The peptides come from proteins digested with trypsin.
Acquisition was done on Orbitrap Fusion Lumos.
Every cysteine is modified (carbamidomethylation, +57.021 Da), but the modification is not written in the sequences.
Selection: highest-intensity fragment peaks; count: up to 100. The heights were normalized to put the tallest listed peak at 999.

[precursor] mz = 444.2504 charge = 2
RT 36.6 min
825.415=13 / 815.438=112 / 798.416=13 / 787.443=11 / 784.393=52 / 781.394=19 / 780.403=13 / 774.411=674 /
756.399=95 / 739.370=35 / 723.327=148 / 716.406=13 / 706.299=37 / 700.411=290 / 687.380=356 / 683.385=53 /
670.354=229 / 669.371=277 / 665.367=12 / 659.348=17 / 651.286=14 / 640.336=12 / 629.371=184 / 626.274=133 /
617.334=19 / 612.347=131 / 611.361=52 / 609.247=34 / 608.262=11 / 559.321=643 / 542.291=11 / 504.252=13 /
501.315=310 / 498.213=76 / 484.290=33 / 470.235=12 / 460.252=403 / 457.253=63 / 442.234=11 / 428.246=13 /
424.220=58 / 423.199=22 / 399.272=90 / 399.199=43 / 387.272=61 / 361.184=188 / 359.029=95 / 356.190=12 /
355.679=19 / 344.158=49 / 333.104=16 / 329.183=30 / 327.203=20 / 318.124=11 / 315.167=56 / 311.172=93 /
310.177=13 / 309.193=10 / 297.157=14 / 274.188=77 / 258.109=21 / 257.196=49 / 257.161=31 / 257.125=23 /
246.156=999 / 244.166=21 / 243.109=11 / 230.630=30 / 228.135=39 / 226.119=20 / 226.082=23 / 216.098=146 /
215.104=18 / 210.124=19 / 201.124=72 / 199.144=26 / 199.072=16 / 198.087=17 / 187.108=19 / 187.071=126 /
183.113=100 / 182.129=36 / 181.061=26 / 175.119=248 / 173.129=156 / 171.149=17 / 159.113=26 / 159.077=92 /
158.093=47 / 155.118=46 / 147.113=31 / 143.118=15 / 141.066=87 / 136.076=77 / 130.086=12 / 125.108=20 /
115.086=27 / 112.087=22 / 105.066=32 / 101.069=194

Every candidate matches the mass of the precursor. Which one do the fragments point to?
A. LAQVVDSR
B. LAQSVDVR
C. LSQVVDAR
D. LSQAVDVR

Option C.

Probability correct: 99%
Peak assignments: y1 at 175.119, y2 at 246.156, y3 at 361.184, y4 at 460.252, y4++ at 230.630, y5 at 559.321, y6 at 687.380, y7 at 774.411, b2 at 201.124, b3 at 329.183, b4 at 428.246, y1-NH3 at 158.093, y3-NH3 at 344.158, y5-NH3 at 542.291, y6-H2O at 669.371, y6-NH3 at 670.354, y7-H2O at 756.399, b2-H2O at 183.113, b3-H2O at 311.172, a2 at 173.129, internal VV-CO at 171.149, internal VD-CO at 187.108, internal SQ-H2O at 198.087, internal VV at 199.144, internal VD at 215.104, internal SQ at 216.098, internal QV at 228.135, internal SQV-H2O at 297.157, internal SQV at 315.167, internal QVV at 327.203, imm. R-NH3 at 112.087
Likely co-fragmented peptide: ADAQNIVR (2+), giving b2 at 187.071, b3 at 258.109, y2 at 274.188, y3 at 387.272, y4 at 501.315, y5 at 629.371, y6 at 700.411, y7 at 815.438